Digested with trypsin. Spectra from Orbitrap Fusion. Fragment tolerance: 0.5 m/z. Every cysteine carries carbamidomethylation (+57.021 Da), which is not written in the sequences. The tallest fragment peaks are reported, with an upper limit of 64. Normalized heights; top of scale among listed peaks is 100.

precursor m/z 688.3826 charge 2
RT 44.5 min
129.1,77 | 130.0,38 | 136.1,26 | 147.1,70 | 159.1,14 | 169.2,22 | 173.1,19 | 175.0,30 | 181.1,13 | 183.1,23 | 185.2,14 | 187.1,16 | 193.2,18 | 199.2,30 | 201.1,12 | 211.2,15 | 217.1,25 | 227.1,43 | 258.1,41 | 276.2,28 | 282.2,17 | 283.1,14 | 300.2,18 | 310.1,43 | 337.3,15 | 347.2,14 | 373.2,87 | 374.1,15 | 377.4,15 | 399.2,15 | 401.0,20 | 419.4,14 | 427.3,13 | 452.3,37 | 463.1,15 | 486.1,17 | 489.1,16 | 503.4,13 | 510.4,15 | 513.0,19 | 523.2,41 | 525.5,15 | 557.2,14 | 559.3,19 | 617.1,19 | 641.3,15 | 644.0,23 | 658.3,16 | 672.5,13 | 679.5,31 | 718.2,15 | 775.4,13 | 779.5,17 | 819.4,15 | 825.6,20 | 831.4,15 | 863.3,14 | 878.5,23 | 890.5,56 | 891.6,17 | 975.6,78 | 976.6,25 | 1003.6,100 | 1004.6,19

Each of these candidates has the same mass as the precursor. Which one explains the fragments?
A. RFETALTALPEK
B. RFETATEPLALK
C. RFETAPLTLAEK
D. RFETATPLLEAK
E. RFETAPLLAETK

Option A, RFETALTALPEK. b and y ions that find a matching peak: 10 for A, 3 for B, 4 for C, 2 for D and 3 for E.

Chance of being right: 99%
Fragment assignments:
129.1,a1
147.1,y1
258.1,y2-H2O
276.2,y2 or a2
373.2,y3
374.1,y3 isotope
486.1,y4
557.2,y5
658.3,y6
679.5,precursor-H2O^2
819.4,b7
890.5,b8
891.6,b8 isotope
1003.6,b9
1004.6,b9 isotope